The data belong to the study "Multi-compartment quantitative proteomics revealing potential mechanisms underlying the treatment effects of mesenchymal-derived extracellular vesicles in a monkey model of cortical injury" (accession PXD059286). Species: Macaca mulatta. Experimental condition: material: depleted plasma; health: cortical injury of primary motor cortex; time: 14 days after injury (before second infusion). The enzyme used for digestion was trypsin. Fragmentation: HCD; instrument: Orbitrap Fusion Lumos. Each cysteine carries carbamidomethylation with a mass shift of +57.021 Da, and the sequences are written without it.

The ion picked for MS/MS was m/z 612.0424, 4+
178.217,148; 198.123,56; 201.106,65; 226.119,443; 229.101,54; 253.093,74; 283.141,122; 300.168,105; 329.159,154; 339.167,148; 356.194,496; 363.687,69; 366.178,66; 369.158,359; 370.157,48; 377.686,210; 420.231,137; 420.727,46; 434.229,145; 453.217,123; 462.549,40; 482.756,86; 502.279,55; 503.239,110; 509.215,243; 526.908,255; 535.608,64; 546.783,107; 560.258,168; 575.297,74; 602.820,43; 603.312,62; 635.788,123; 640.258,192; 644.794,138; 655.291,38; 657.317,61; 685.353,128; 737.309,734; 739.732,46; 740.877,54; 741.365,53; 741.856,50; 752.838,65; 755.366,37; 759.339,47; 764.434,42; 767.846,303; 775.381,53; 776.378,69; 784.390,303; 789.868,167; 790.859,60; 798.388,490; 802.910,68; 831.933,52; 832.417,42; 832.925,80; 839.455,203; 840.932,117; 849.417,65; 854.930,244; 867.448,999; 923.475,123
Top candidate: unassigned
Neutral mass: 2444.140 Da